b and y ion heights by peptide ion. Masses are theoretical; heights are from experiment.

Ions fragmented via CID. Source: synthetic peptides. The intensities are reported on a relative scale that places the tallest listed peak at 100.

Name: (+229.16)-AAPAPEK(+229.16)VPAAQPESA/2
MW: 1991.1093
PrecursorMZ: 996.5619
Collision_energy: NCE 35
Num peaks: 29
301.207 10 b1+
372.244 32 b2+
403.182 4 y4+
469.297 2 b3+
540.334 25 b4+
602.278 4 y6+
611.882 48 b8++
660.408 2 b9++
695.927 34 b10++
726.898 4 y12++
731.445 2 b11++
766.430 19 b6+
770.368 46 y8+
795.474 26 b12++
810.943 10 y14++
846.462 12 y15++
869.436 9 y9+
908.522 10 b14++
952.038 91 b15++
1123.688 35 b7+
1222.756 100 b8+
1226.694 11 y10+
1390.846 14 b10+
1452.790 34 y12+
1461.883 2 b11+
1523.827 2 y13+
1589.942 2 b12+
1620.879 38 y14+
1691.917 11 y15+

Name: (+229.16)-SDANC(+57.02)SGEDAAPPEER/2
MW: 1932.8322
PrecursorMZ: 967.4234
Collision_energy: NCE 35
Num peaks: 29
304.162 9 y2+
317.202 2 b1+
432.229 22 b2+
433.204 3 y3+
503.266 3 b3+
530.257 4 y4+
617.309 7 b4+
627.310 53 y5+
698.347 9 y6+
751.812 1 y14++
769.384 100 y7+
777.340 7 b5+
864.372 5 b6+
884.411 14 y8+
921.393 8 b7+
1013.453 2 y9+
1050.436 12 b8+
1070.475 5 y10+
1157.507 7 y11+
1165.463 81 b9+
1236.500 22 b10+
1307.537 53 b11+
1317.538 3 y12+
1404.590 2 b12+
1431.580 4 y13+
1502.618 21 y14+
1617.645 2 y15+
1630.685 6 b14+
1759.728 5 b15+

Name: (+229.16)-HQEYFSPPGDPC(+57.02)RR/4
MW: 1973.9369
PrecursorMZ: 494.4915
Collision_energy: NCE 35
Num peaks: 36
175.119 5 y1+
184.118 1 b1++
235.115 1 y5+++
248.147 18 b2++
286.473 5 y7+++
294.655 100 y4++
312.669 28 b3++
318.824 18 y8+++
331.220 1 y2+
347.835 1 y9+++
352.169 1 y5++
367.229 53 b1+
380.680 15 y6++
394.200 46 b4++
396.857 2 y10+++
429.206 12 y7++
451.212 14 y11+++
467.735 14 b5++
477.732 55 y8++
511.251 7 b6++
521.248 58 y9++
536.912 13 y13+++
559.777 5 b7++
588.303 18 y4+
594.783 76 y10++
600.949 8 b13+++
608.303 2 b8++
624.330 16 b3+
636.814 1 b9++
676.314 49 y11++
694.328 28 b10++
740.836 9 y12++
742.854 1 b11++
787.394 8 b4+
934.462 4 b5+
1021.494 11 b6+

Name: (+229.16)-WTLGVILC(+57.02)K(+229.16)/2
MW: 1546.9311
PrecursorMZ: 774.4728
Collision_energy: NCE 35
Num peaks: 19
376.276 50 y1+
416.250 25 b1+
431.275 2 y5++
516.328 2 y7++
517.297 22 b2+
536.306 24 y2+
566.852 22 y8++
630.381 24 b3+
649.390 33 y3+
687.403 100 b4+
762.474 38 y4+
786.471 25 b5+
861.543 12 y5+
899.555 29 b6+
918.564 43 y6+
1012.639 16 b7+
1031.648 34 y7+
1132.696 30 y8+
1172.670 20 b8+

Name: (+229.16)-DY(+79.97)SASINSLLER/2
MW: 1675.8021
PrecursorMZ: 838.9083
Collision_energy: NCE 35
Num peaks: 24
304.162 14 y2+
345.197 47 b1+
366.206 1 y6++
417.246 31 y3+
501.783 3 y9++
530.330 30 y4+
545.299 6 y10++
588.227 28 b2+
617.362 58 y5+
666.813 9 y11++
675.259 24 b3+
731.405 96 y6+
746.296 70 b4+
844.489 19 y7+
931.521 62 y8+
946.412 20 b6+
1002.558 28 y9+
1060.455 70 b7+
1089.590 39 y10+
1147.487 18 b8+
1260.571 30 b9+
1332.620 55 y11+
1373.655 33 b10+
1502.698 100 b11+

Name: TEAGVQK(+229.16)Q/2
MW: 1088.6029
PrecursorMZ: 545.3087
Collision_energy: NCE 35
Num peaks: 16
231.098 11 b2+
302.135 8 b3+
359.156 5 b4+
366.234 3 y4++
394.745 3 y5++
430.264 100 y6++
458.225 29 b5+
472.274 63 b7++
494.785 7 y7++
504.334 28 y2+
586.283 6 b6+
632.393 33 y3+
731.461 3 y4+
788.483 7 y5+
859.520 4 y6+
943.541 2 b7+